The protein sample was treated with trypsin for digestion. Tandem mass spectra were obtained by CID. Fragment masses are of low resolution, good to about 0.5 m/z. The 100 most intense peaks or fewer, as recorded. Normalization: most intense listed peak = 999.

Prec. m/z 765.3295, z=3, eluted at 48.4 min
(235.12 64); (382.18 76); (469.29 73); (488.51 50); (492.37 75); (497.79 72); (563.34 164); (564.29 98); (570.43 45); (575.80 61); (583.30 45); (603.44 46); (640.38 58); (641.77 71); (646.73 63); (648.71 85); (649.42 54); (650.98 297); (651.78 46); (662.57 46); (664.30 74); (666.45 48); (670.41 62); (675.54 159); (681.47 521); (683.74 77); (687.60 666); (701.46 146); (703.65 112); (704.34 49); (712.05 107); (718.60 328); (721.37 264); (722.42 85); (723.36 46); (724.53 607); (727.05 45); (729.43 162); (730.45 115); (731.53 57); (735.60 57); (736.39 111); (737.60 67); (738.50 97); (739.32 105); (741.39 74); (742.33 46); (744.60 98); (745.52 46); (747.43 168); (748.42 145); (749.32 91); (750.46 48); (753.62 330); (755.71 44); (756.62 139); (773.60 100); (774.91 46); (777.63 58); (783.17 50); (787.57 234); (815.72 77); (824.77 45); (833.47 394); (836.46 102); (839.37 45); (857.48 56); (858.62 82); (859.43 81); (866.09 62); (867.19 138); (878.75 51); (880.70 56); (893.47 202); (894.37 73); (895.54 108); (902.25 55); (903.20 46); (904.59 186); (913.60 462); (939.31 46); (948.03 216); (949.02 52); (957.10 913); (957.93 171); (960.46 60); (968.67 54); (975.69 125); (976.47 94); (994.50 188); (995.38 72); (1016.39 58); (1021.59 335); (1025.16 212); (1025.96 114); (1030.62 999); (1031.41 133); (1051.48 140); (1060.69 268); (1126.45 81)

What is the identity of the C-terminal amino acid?
Arginine [R].

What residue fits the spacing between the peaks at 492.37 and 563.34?
Peak-to-peak difference 70.97; matches alanine (A), residue mass 71.04.

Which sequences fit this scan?
AYFSC[Carbamidomethyl]TSAHTC[Propionamide]TGDGTAM[Oxidation]VAR
Conf.: 85%
Runners-up: other - 15%

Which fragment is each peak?
235.12 (b(2)+), 382.18 (b(3)+), 469.29 (b(4)+), 492.37 (y(4)+), 497.79 (y(10)++), 563.34 (y(5)+), 650.98 (b(11)++), 664.30 (y(6)+), 687.60 (y(19)+++), 701.46 (b(12)++), 721.37 (y(7)+), 722.42 (y(7)+ 13C), 739.32 (y(14)++), 787.57 (b(14)++), 833.47 (y(16)++), 836.46 (y(8)+), 893.47 (y(9)+), 894.37 (y(9)+ 13C), 904.59 (y(17)-H2O++), 913.60 (y(17)++), 957.10 (y(18)++), 975.69 (b(18)++), 994.50 (y(10)+), 995.38 (y(10)+ 13C), 1021.59 (y(19)-H2O++), 1025.16 (b(19)++), 1030.62 (y(19)++), 1051.48 (b(20)-H2O++), 1060.69 (b(20)++), 1126.45 (b(10)+)

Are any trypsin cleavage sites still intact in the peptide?
There are none.

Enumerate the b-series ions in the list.
b2, b3, b4, b10, b11, b12, b14, b18, b19 and b20.

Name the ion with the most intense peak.
The peak at m/z 1030.62 is the ion y(19)++, which here means the last 19 residues (FSCTSAHTCTGDGTAMVAR), charge 2+.

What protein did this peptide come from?
Succinate dehydrogenase [ubiquinone] flavoprotein subunit, mitochondrial (CGI_10022522, K1R115), residues 394 to 414 (shared; other genes: 2).